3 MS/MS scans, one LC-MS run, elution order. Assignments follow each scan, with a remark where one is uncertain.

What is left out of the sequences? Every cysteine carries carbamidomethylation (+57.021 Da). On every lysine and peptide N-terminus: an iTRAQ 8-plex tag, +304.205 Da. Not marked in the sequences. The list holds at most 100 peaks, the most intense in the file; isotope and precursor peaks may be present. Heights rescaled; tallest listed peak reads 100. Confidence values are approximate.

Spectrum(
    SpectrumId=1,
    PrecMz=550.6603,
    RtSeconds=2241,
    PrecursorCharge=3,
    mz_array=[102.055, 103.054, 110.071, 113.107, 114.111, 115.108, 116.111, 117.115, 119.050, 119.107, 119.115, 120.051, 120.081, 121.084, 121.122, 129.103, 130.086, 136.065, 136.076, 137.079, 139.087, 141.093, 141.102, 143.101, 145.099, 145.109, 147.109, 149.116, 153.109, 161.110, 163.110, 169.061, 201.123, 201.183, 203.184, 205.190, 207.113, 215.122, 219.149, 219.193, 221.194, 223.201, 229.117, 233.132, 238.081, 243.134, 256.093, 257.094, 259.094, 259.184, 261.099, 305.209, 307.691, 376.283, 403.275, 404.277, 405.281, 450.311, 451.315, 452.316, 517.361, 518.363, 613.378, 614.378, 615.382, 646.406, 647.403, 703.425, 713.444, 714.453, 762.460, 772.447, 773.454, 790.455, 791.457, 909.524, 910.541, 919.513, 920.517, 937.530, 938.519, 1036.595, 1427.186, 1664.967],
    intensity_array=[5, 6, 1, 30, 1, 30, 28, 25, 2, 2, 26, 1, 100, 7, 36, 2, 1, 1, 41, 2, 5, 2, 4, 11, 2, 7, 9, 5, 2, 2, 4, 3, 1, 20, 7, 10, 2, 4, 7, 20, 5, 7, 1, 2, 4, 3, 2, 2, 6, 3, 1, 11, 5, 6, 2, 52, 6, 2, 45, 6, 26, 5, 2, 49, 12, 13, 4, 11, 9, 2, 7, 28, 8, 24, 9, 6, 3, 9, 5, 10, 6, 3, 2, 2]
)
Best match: no confident match

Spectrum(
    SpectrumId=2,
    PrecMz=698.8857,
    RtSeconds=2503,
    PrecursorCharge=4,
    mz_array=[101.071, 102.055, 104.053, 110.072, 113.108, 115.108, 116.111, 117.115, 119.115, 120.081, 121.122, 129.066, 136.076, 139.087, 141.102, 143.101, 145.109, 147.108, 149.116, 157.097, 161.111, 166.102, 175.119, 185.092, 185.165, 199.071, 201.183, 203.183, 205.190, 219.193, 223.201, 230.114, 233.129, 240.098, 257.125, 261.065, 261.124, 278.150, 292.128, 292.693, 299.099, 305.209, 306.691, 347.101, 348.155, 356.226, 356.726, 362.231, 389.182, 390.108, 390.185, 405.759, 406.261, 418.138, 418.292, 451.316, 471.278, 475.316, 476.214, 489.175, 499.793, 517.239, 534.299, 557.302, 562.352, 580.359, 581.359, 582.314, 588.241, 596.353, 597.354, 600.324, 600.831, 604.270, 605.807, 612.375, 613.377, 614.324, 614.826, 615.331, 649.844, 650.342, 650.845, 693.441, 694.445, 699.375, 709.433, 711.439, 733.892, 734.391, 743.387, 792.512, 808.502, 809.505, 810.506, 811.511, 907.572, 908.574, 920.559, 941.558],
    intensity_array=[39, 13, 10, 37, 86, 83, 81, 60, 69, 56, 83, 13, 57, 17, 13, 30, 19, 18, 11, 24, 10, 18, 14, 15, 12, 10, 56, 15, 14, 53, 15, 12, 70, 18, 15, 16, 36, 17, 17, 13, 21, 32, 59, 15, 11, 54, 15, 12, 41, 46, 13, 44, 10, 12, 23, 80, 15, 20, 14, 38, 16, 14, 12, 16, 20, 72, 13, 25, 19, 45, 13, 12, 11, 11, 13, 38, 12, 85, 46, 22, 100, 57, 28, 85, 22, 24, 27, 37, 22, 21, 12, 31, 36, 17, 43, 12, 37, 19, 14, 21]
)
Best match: LGHVVMGN[Deamidated]NAVSPYQQVIEK (probable, 85%); else LGHVVMGNN[Deamidated]AVSPYQQVIEK (unlikely, 10%)
The peaks do not settle the modification site.
Share of listed intensity explained: 69%
Bond coverage: 15 of 19
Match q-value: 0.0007
Stretches of unproven order: V11-Q15
Assignments (first sequence): 101.071 is immonium Q; 102.055 is immonium E; 104.053 is immonium M; 110.072 is immonium H; 113.108 is reporter; 115.108 is reporter; 116.111 is reporter; 117.115 is reporter; 119.115 is reporter; 121.122 is reporter; 136.076 is immonium Y; 157.097 is SP-CO internal; 185.092 is SP internal; 233.129 is PY-CO internal; 257.125 is QQ internal; 261.124 is PY internal; 292.128 is YQ internal; 305.209 is whole tag; 306.691 is b3²⁺; 348.155 is SPY internal; 356.226 is b4²⁺; 356.726 is b4²⁺ M+1; 389.182 is PYQ internal; 390.185 is PYQ internal M+1; 405.759 is b5²⁺; 406.261 is b5²⁺ M+1; 418.138 is MGN[Deamidated]N internal; 418.292 is b1; 451.316 is y1; 471.278 is b6²⁺; 475.316 is b2; 476.214 is SPYQ internal; 499.793 is b7²⁺; 517.239 is PYQQ internal; 557.302 is b8²⁺; 562.352 is y2-H2O; 580.359 is y2; 581.359 is y2 M+1; 605.807 is b9-NH3²⁺; 612.375 is b3; 613.377 is b3 M+1; 614.324 is b9²⁺; 614.826 is b9²⁺ M+1; 615.331 is b9²⁺ M+2; 649.844 is b10²⁺; 650.342 is b10²⁺ M+1; 650.845 is b10²⁺ M+2; 693.441 is y3; 694.445 is y3 M+1; 711.439 is b4; 733.892 is b12-H2O²⁺; 734.391 is b12-H2O²⁺ M+1; 792.512 is y4; 810.506 is b5; 811.511 is b5 M+1; 920.559 is y5; 941.558 is b6

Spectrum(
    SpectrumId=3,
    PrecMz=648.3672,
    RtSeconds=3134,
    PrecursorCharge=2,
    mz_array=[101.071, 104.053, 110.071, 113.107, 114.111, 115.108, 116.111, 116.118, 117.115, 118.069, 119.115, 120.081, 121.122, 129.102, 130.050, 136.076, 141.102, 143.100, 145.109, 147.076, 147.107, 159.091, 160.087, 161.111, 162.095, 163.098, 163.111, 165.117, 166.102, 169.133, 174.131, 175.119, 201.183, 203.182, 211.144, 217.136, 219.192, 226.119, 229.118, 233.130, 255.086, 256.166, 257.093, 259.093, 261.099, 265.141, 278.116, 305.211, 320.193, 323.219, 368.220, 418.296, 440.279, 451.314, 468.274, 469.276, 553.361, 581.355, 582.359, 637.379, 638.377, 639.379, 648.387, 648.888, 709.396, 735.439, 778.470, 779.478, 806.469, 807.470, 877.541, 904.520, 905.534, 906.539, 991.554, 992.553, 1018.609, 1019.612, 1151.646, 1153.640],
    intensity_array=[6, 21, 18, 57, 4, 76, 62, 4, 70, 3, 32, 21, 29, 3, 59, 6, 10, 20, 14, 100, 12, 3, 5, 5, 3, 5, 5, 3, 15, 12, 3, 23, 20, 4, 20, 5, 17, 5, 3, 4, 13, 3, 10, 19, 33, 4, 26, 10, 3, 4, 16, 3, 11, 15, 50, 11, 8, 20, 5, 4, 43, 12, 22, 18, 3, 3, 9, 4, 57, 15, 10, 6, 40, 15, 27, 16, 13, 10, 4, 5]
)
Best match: YLGPAVLMQ (confident, 99%)
Share of listed intensity explained: 65%
Bond coverage: 8 of 8
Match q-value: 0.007
Stretches of unproven order: none
Assignments: 101.071 is immonium Q; 104.053 is immonium M; 113.107 is reporter; 114.111 is reporter; 115.108 is reporter; 116.111 is reporter; 116.118 is reporter; 117.115 is reporter; 119.115 is reporter; 121.122 is reporter; 130.050 is y1-NH3; 136.076 is immonium Y; 147.076 is y1; 226.119 is GPA internal; 278.116 is y2; 305.211 is whole tag; 440.279 is a1; 468.274 is b1; 469.276 is b1 M+1; 553.361 is a2; 581.355 is b2; 582.359 is b2 M+1; 638.377 is b3; 639.379 is b3 M+1; 735.439 is b4; 778.470 is a5; 779.478 is a5 M+1; 806.469 is b5; 807.470 is b5 M+1; 877.541 is a6; 905.534 is b6; 906.539 is b6 M+1; 1018.609 is b7; 1019.612 is b7 M+1

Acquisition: The digest was prepared with trypsin. The instrument used was Q Exactive.